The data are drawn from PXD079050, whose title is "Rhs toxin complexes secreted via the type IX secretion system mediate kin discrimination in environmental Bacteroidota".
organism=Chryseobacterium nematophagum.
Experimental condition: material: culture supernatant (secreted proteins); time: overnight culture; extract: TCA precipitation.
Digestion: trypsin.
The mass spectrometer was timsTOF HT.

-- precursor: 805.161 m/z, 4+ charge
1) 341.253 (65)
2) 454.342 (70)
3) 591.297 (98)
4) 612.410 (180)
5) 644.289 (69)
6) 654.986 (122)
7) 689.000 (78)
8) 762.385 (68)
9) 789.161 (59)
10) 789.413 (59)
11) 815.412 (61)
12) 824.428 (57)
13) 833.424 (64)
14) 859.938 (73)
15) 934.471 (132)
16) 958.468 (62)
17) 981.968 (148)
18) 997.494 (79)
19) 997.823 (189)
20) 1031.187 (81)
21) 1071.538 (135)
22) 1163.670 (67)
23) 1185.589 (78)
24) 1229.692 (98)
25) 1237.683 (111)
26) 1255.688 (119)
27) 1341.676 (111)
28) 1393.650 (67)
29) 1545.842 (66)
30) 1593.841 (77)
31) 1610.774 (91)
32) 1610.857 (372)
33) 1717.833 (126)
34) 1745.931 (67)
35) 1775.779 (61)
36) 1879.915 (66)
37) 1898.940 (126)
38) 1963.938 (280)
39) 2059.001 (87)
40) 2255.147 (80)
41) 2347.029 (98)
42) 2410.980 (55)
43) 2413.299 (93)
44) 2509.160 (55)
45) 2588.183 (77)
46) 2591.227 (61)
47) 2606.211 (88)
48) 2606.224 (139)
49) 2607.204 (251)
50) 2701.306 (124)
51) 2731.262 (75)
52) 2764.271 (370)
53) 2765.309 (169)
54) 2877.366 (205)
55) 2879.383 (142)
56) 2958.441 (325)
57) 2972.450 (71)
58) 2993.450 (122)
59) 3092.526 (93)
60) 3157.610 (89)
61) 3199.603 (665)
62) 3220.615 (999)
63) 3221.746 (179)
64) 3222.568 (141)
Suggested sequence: KVILSAPSKDDTPM[+15.9949]FVMGVNHTELTDDIK
Probability: 80%
Competing matches: KVILSAPSKDDTPMFVM[+15.9949]GVNHTELTDDIK 15%
The peaks do not settle the modification site.
From protein: Glyceraldehyde-3-phosphate dehydrogenase (gap, A0A3M7L5I1); Protein's organism: Chryseobacterium nematophagum; Neutral mass: 3216.615 Da
Labelled peaks (best match): b3 = 341.253, b4 = 454.342, y5 = 591.297, b6 = 612.410, int PSKDDT = 644.289, y17+++ = 654.986, precursor-CH4SO++++ = 789.161, precursor-CH4SO++++ isotope = 789.413, y7-H2O = 815.412, y7 = 833.424, y15++ = 859.938, y8 = 934.471, b18-H2O++ = 958.468, y17++ = 981.968, y27+++ = 997.494, y27+++ isotope = 997.823, y9 = 1071.538, y10 = 1185.589, b12-H2O = 1237.683, b12 = 1255.688, y12 = 1341.676, b16 = 1745.931, y17-CH4SO = 1898.940, y22 = 2509.160, y23-H2O = 2588.183, y23 = 2606.211, y23 isotope = 2607.204, y25 = 2764.271, y26 = 2877.366, b27 = 2958.441, y27-H2O = 2972.450